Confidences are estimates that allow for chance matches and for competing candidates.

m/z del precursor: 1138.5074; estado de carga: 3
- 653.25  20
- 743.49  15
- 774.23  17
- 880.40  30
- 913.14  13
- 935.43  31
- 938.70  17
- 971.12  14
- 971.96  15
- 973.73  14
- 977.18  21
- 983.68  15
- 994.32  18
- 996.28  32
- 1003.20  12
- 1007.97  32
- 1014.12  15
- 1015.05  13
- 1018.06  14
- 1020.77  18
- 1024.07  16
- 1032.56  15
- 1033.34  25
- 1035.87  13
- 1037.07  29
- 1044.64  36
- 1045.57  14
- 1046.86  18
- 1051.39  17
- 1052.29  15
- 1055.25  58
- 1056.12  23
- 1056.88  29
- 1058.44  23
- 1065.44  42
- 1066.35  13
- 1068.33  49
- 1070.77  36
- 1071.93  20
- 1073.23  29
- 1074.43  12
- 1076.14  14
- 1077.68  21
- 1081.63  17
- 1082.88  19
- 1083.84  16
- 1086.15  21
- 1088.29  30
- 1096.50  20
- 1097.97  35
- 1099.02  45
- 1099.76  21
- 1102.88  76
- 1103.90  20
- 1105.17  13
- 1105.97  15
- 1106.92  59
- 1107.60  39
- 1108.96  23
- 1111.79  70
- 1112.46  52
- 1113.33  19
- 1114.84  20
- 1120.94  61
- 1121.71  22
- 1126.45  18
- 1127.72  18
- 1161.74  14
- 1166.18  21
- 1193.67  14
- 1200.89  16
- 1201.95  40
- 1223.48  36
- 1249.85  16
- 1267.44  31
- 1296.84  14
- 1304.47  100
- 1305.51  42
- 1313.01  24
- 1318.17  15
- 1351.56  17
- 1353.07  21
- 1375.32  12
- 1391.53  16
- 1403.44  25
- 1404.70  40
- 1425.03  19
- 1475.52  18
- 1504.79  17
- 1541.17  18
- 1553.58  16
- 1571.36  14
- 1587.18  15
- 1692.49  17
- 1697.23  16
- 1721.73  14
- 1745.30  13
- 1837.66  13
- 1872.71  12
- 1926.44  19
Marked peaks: y8 = 880.40, y9 = 994.32, y10 = 1065.44, y13 = 1304.47, y15^2 = 774.23, y17 = 1721.73, y26^3 = 935.43, b10 = 1223.48, b18^2 = 1055.25, b23^2 = 1267.44, b25^2 = 1353.07, b28^2 = 1541.17, y10 M+1 = 1066.35, y13 M+1 = 1305.51
Suggested sequence: YMTLTHTC[Carbamidomethyl]NTPWADSSNEPAAANGLTEFGEK
Confidence: probable, 90%
Alternatives: none found
Calculated mass: 3412.4976 Da; Mass error: +0.8 ppm; Bonds covered: 10 of 30; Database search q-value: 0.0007; Neutral mass: 3412.500 Da; Order not fixed by the main ion series: Y1-T5, H6-T10, P11-D14, N17-E18, P19-A21, G24-L25, T26-F28, G29-K31

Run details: The sample was sourced from Pieris rapae rapae. Experimental condition: health: wild-caught adult male. The peptides come from proteins digested with trypsin. Note that the data were acquired on Orbitrap Fusion Lumos with CID fragmentation. MS2 resolution: low (0.5 m/z tolerance).